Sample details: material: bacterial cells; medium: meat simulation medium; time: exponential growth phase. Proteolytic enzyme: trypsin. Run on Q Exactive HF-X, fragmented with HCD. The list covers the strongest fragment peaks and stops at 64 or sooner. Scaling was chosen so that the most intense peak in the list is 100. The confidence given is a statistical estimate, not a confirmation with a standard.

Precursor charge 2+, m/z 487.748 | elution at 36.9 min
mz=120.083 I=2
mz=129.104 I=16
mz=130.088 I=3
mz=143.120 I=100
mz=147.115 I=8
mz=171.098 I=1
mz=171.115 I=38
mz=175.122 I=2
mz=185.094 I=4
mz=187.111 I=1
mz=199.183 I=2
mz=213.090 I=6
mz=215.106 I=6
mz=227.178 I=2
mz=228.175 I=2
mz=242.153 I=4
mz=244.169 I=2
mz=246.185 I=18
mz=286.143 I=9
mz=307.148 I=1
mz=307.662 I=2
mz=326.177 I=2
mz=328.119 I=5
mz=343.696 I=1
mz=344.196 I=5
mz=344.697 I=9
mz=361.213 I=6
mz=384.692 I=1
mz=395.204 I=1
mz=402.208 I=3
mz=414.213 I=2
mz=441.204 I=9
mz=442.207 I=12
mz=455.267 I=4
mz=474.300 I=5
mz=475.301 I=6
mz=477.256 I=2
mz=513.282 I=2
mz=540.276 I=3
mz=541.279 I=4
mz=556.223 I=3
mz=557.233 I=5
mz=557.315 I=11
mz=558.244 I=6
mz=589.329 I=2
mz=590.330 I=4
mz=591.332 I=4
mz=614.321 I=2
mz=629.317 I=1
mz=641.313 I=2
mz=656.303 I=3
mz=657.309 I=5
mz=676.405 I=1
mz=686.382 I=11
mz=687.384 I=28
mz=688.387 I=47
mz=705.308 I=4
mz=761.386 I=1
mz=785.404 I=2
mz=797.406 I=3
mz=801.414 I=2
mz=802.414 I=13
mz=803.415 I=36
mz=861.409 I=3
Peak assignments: {"175.12": "y(1) +R", "395.20": "y(3) +YG", "705.31": "y(5) +M[+15.9949]Y", "861.41": "y(7) +GV", "171.12": "b(2) +IG", "641.31": "y(5)-CH4SO", "797.41": "y(7)-CH4SO", "143.12": "a(2)"}
Interpretation: IGVM[+15.9949]YYGR (probable, 95%)
Mods: oxidation on M4
Calculated mass: 973.4691 Da
Explained intensity: 30%
Bond coverage: 5 of 7
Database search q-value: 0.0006
Measured neutral mass: 973.481 Da
Order not shown by the fragments: M4-Y5, Y6-G7
Likely co-fragmented peptide: AVDPDIDVK, 2+, precursor 486.26. Ions: y(1) 147.12, y(2) 246.19, b(3) 286.14, y(3) 361.21, y(4) 474.30, y(5) 589.33, y(6) 686.38, y(7) 801.41